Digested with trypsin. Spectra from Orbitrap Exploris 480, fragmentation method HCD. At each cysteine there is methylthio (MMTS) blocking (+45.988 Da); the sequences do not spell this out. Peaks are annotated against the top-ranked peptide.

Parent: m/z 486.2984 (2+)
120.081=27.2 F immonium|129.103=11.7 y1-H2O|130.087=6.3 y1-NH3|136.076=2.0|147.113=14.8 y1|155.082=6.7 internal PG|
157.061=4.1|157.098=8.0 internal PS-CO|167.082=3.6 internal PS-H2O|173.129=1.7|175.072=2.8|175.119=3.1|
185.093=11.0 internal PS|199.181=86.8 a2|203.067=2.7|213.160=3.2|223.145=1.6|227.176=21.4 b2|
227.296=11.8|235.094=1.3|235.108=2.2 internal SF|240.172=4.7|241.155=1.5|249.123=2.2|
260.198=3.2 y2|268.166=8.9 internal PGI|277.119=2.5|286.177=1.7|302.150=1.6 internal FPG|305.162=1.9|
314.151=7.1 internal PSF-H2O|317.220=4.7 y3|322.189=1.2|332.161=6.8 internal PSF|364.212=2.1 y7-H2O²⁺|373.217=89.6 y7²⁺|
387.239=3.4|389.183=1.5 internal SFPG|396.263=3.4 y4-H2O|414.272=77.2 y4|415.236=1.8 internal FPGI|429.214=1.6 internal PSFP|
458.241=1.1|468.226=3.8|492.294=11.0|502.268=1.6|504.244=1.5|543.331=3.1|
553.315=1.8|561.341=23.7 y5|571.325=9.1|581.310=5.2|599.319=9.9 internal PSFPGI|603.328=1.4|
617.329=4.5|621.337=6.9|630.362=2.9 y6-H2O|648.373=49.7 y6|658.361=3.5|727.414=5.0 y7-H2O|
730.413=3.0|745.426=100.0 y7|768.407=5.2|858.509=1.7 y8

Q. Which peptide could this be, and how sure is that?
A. ILPSFPGIK
Confidence in the match: confident
Other candidates: none close

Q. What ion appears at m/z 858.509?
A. The ion observed at m/z 858.509 is y8. It represents the last 8 residues (LPSFPGIK), charge 1+.